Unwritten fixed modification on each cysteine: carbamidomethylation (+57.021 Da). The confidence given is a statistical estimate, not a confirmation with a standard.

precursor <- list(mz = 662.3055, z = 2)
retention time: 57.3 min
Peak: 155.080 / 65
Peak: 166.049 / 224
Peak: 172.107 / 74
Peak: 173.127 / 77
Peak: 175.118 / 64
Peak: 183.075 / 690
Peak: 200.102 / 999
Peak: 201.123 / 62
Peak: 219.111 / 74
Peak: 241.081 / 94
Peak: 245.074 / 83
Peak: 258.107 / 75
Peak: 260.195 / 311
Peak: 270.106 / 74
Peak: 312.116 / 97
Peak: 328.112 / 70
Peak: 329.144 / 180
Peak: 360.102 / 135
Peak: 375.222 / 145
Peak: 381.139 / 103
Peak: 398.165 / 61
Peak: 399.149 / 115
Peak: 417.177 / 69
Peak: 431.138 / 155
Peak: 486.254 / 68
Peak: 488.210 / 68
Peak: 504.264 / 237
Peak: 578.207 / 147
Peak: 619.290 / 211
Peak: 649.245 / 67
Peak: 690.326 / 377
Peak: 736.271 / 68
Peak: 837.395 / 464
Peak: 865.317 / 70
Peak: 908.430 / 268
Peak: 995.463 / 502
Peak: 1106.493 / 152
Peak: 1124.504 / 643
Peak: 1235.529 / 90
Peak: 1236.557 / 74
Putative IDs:
1. AQESAFADEDIK (prob. 99%)
Modifications: none | Elemental formula: C56H86N14O23 | Theoretical neutral mass: 1322.5990 Da | Matched intensity: 82% | Bond coverage: 9 of 11 | Observed mass: 1322.596 Da | Residues the ladder does not order: A1-Q2, I11-K12
Interpreted peaks:
172.107  a2+
183.075  b2-NH3+
200.102  b2+
219.111  int(AF)
245.074  int(DE)
258.107  int(QE)
260.195  y2+
312.116  b3-NH3+
329.144  b3+
360.102  int(DED)
375.222  y3+
398.165  b4-H2O+
399.149  b4-NH3+
431.138  int(ADED)
486.254  y4-H2O+
504.264  y4+
619.290  y5+
690.326  y6+
837.395  y7+
908.430  y8+
995.463  y9+
1106.493  y10-H2O+
1124.504  y10+
1235.529  y11-NH3+

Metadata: Digested with trypsin. Tandem mass spectra were obtained on Q Exactive by means of HCD fragmentation.